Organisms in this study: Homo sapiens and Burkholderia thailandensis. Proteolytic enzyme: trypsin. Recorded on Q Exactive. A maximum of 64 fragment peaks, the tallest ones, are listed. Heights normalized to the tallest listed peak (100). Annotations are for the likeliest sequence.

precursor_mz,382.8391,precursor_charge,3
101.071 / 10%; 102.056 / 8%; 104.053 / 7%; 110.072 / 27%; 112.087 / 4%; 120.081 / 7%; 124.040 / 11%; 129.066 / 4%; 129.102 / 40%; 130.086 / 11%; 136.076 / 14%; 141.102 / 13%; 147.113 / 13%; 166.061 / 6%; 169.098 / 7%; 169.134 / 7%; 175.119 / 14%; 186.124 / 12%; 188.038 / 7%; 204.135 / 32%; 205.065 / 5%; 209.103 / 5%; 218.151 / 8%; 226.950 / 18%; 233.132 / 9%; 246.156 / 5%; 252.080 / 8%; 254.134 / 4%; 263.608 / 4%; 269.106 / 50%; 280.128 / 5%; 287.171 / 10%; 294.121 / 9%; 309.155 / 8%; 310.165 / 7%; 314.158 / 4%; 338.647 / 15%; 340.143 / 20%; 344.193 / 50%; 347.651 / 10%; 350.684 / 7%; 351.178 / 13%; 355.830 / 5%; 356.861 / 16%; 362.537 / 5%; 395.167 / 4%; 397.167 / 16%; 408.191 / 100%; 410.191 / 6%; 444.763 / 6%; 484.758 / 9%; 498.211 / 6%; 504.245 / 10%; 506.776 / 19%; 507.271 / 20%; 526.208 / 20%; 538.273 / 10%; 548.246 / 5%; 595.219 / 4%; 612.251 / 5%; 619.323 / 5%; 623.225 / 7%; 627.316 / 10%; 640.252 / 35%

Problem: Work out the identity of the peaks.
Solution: 147.113 [y1 +K], 204.135 [y2 +G], 408.191 [y4 +GM[Oxidation]], 254.134 [y5++ +V], 269.106 [b2 +MH], 340.143 [b3 +A], 397.167 [b4 +G], 526.208 [b5 +E], 263.608 [b5++], 640.252 [b6 +N], 129.102 [y1-H2O], 130.086 [y1-NH3], 186.124 [y2-H2O], 287.171 [y3-CH4SO], 344.193 [y4-CH4SO], 623.225 [b6-NH3], 498.211 [a5], 101.071 [internal AG-CO], 129.066 [internal AG], 205.065 [internal GM[Oxidation]], 209.103 [internal HA], 395.167 [internal HAGE], 102.056 [imm E], 104.053 [imm M], 110.072 [imm H]

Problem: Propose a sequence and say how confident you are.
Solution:
1) MHAGENVGM[Oxidation]GK (confidence 99%)

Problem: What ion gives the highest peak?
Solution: m/z 408.191 corresponds to y4, i.e. the last 4 residues (GMGK), charge 1+.

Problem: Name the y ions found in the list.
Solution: y1, y2, y4 and y5.